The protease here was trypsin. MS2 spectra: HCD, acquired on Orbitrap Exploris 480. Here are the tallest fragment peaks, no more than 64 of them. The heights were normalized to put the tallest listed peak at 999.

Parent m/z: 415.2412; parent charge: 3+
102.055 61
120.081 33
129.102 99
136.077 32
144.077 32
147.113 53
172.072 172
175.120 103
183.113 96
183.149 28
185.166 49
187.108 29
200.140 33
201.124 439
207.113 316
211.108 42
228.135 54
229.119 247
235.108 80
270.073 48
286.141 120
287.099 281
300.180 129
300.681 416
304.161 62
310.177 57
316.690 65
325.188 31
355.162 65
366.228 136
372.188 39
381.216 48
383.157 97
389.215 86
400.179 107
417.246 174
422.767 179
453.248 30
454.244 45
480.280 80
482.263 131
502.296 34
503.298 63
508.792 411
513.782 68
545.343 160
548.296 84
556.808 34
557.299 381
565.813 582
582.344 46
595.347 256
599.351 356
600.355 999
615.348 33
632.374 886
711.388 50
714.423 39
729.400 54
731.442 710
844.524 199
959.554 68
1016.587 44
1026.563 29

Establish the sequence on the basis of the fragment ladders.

The precursor ion at m/z 415.2412 carries charge 3+, so its neutral mass is 1242.702 Da.

y ladder, starting at 19.018 for water plus a proton, read from the C-terminus:
y1 175.120: +156.102 = R
y2 304.161: +129.041 = E
y3 417.246: +113.085 = L/I
y4 545.343: +128.097 = K
y5 632.374: +87.031 = S
y6 731.442: +99.068 = V
y7 844.524: +113.082 = L/I
y8 959.554: +115.030 = D
From the final y ion to the full peptide (MH+): 284.16 = a mass that would fit Q + R

Beginning at a proton (1.007), read the b ions from the N-terminus:
b2 228.135: +227.128 = a mass that would fit A + R, or L/I + N, or Q + V
b4 400.179: +172.044 = a mass that would fit D + G

Across the two ladders, b 228.135 to the complement of y 959.554: 57.03 = G

Partial sequence: <227.128>GDLVSKLER. L stands for leucine or isoleucine, which have the same mass.

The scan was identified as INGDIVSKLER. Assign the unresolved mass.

- IN: calculated 227.127, observed 227.128
Total: 1242.693 Da calculated, 1242.702 Da from the precursor.

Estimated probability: 0.99
Fragment ions: 632.37 (y5), 731.44 (y6), 565.81 (y10(2+)), 201.12 (internal DI-CO), 508.79 (y9(2+)), 557.30 (y10-NH3(2+)), 287.10 (internal NGD), 229.12 (internal DI), 844.52 (y7), 422.77 (y7(2+)), 417.25 (y3), 172.07 (internal NG), 545.34 (y4), 366.23 (y6(2+)), 286.14 (internal GDI), 400.18 (b4), 175.12 (y1), 383.16 (b4-NH3), 480.28 (y8(2+)), 959.55 (y8), 316.69 (y5(2+)), 304.16 (y2), 102.06 (imm. E), 228.14 (b2), 211.11 (b2-NH3), 372.19 (a4), 556.81 (y10-H2O(2+)), 200.14 (a2), 615.35 (y5-NH3), 144.08 (internal NG-CO), 187.11 (internal VS)